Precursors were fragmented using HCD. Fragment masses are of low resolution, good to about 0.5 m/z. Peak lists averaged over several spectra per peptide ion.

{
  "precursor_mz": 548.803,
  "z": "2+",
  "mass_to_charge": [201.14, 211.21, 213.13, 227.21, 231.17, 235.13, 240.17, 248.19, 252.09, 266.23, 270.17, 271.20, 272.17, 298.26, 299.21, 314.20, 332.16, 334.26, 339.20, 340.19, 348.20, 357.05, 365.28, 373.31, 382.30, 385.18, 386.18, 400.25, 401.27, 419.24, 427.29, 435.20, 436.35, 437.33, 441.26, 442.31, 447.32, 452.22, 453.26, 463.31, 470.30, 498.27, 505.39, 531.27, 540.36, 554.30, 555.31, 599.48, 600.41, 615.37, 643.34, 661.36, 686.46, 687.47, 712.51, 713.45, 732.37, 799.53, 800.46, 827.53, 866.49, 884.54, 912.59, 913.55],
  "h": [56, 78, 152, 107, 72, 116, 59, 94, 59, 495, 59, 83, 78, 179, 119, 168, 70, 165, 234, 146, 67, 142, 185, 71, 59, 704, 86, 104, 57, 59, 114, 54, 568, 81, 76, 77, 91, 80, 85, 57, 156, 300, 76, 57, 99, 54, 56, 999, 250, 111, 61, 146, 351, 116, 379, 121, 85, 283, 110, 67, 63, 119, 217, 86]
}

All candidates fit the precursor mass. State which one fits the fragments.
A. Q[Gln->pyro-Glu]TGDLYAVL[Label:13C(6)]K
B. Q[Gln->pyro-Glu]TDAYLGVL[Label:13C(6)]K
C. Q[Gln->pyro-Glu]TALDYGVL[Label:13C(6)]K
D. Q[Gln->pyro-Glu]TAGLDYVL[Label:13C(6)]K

Q[Gln->pyro-Glu]TGDLYAVL[Label:13C(6)]K, listed as A.

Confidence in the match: 0.99
Labelled peaks: {"213.13": "b2", "248.19": "y2-H2O", "252.09": "b3-H2O", "266.23": "y2", "270.17": "b3", "357.05": "y6(2+) or a4", "365.28": "y3", "385.18": "b4", "386.18": "b4 M+1", "419.24": "y4-NH3", "436.35": "y4", "437.33": "y4 M+1", "470.30": "a5", "498.27": "b5", "599.48": "y5", "600.41": "y5 M+1", "643.34": "b6-H2O", "661.36": "b6", "712.51": "y6", "713.45": "y6 M+1", "732.37": "b7", "827.53": "y7", "866.49": "y8-H2O", "884.54": "y8"}